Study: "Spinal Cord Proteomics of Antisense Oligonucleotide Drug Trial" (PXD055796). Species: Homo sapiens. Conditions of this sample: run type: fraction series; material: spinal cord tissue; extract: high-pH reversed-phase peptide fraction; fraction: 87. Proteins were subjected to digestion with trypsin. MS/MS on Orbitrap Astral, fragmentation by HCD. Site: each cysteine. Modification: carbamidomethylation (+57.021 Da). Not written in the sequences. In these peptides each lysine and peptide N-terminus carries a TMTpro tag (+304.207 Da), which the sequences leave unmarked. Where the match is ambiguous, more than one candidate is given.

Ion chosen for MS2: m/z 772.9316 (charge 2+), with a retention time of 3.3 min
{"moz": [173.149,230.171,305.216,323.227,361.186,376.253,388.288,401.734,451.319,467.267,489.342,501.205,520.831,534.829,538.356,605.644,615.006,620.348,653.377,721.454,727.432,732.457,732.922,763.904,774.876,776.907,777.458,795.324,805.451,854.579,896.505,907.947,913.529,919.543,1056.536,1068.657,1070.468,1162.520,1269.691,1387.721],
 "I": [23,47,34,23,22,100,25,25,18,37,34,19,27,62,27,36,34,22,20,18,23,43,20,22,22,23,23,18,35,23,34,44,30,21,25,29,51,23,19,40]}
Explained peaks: 376.253 (b1); 805.451 (b5); 896.505 (y6); 489.342 (b2); 305.216 (cleaved tag); 538.356 (y2); 1056.536 (y7); 653.377 (y3); 451.319 (y1)
Leading candidate: AICGVSDSK
Probability: 99%
Modified residues: only the fixed ones
Monoisotopic mass: 1543.8525 Da
Mass error: -2.5 ppm
Matched intensity: 27%
Bond coverage: 7 of 8
Precursor neutral mass: 1543.849 Da
Termini: one end was not made by the enzyme
Residues whose order the peaks leave open: G4-V5